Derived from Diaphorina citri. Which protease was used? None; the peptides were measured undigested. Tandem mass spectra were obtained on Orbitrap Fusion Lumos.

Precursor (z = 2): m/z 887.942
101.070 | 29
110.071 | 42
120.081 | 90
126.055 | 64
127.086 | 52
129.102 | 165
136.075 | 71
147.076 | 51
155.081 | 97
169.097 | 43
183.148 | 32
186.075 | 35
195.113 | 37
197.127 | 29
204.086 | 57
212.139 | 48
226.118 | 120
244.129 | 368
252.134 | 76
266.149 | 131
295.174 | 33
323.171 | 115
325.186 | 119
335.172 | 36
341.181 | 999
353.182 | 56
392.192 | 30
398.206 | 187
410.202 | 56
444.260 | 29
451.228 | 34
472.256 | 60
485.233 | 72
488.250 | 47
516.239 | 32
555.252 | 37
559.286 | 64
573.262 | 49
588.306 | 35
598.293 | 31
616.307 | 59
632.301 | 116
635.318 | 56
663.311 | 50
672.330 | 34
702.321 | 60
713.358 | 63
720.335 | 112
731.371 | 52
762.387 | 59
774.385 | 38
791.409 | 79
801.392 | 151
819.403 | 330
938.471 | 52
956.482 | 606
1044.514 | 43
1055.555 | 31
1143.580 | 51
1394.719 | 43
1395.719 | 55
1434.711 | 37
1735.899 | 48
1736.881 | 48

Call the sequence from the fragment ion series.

The uncharged mass of the precursor at m/z 887.942 (2+) is 1773.869 Da.

y ladder, starting at 19.018 for water plus a proton, read from the C-terminus:
y1 147.076: +128.058 = Q
y2 244.129: +97.053 = P
y3 341.181: +97.052 = P
y4 398.206: +57.025 = G
y5 485.233: +87.027 = S
y6 632.301: +147.068 = F
y7 731.371: +99.070 = V
y9 956.482: +225.111 = a gap (could be P + Q, in either order)
y10 1055.555: +99.073 = V
Delta mass, final y ion to intact peptide (MH+): 719.32 = a stretch that the mass alone does not identify

b ladder (N-terminus first), start = proton (1.007):
b2 155.081: +154.074 = a gap (could be G + P, in either order)
b3 252.134: +97.053 = P
b4 323.171: +71.037 = A
b5 410.202: +87.031 = S
b6 573.262: +163.060 = Y
b7 720.335: +147.073 = F
b8 819.403: +99.068 = V
b10 1044.514: +225.111 = a gap (could be P + Q, in either order)
b11 1143.580: +99.066 = V
b 1434.711: +291.131 = a gap (could be Q + Y, in either order)
How far from the last b ion to MH+ minus water? 322.16 = a stretch that the mass alone does not identify

Combined: [154.074 Da]PASYFV[225.111 Da]VFSGPPQ. These steps give only the mass of each gap.

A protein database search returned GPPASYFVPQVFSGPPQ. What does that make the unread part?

154.074: GP, 154.074 by calculation
225.111: PQ, 225.111 by calculation
Whole peptide: calculated 1773.873 Da, measured 1773.869.

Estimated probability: 99%
Ions assigned: 101.070 Q immonium; 120.081 F immonium; 127.086 a2; 136.075 Y immonium; 147.076 y1; 155.081 b2; 169.097 internal-PA; 195.113 internal-PP; 197.127 internal-VP; 226.118 y2-H2O; 244.129 y2; 252.134 b3; 266.149 internal-PPA; 295.174 a4; 323.171 b4; 325.186 internal-VPQ; 341.181 y3; 353.182 internal-PPAS; 392.192 b5-H2O; 398.206 y4; 410.202 b5; 472.256 internal-FVPQ; 485.233 y5; 555.252 b6-H2O; 559.286 internal-PQVFS; 573.262 b6; 616.307 internal-PQVFSG; 632.301 y6; 663.311 internal-PPASYF; 702.321 b7-H2O; 713.358 y7-H2O; 720.335 b7; 731.371 y7; 791.409 a8; 801.392 b8-H2O; 819.403 b8; 938.471 y9-H2O; 956.482 y9; 1044.514 b10; 1055.555 y10; 1143.580 b11; 1434.711 b14